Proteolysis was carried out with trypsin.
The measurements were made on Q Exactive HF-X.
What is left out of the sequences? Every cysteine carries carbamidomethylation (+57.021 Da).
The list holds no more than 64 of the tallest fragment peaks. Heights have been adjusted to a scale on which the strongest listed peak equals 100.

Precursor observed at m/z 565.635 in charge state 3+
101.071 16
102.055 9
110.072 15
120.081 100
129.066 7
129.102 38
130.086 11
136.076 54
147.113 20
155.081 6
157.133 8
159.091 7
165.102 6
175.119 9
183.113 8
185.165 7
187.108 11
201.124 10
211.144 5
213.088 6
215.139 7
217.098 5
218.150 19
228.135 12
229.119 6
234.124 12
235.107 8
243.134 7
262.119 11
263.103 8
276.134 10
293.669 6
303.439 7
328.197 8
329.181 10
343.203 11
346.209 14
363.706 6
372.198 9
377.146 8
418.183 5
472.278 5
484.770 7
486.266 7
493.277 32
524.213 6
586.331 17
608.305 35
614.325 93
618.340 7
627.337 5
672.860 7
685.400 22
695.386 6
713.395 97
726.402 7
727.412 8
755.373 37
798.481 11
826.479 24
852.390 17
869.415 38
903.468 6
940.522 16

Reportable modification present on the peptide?
None to report.

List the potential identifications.
  GASRLEVLNFDFQAK	near certain

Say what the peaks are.
101.071: a2+
102.055: immonium E
120.081: immonium F
129.066: b2+
129.102: y1-H2O+
130.086: y1-NH3+
147.113: y1+
201.124: y2-NH3+
215.139: int. LE-CO
218.150: y2+
228.135: int. LN
229.119: int. EV
234.124: int. NF-CO
235.107: int. FD-CO
243.134: int. LE
262.119: int. NF
263.103: int. FD
276.134: int. FQ
328.197: y3-H2O+
329.181: y3-NH3+
346.209: y3+
372.198: b4+
377.146: int. NFD
486.266: int. SRLE
493.277: y4+
524.213: int. NFDF
586.331: a6+
608.305: y5+
614.325: b6+
685.400: a7+
695.386: b7-H2O+
713.395: b7+
755.373: y6+
798.481: a8+
826.479: b8+
852.390: y7-NH3+
869.415: y7+
940.522: b9+

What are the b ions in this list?
b2, b4, b6, b7, b8 and b9.

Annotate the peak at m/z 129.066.
The peak at m/z 129.066 is b2+: the first 2 residues (GA), charge 1+.

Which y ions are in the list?
y1, y2, y3, y4, y5, y6 and y7.

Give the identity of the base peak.
The identity of the m/z 120.081 peak is immonium F: the immonium ion of phenylalanine.